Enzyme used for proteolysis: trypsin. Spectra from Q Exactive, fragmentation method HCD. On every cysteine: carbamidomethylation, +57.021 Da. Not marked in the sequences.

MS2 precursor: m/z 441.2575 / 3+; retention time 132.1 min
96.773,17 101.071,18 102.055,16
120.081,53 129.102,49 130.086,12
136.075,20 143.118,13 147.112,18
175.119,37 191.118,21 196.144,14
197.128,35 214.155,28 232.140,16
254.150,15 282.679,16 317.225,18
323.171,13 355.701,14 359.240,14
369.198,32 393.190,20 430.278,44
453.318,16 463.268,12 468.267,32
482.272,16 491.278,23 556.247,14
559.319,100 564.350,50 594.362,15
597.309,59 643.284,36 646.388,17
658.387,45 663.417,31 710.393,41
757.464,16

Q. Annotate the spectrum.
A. y5 = 597.31, y6 = 710.39, y1 = 175.12, y4 = 468.27, y3 = 369.20, a2 = 214.16, y9++ = 491.28, a1 = 101.07, y2 = 232.14, y9-H2O++ = 482.27, immonium E = 102.06, b6-H2O = 594.36, y6++ = 355.70

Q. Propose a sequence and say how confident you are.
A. QIVGTLLEVHGR
ID confidence: 99%
Probable second peptide in the scan: KLPPQVVEAALR (3+, m/z 440.94): y3 = 359.24, y4 = 430.28, y5 = 559.32, b5 = 564.35, y6 = 658.39, b6 = 663.42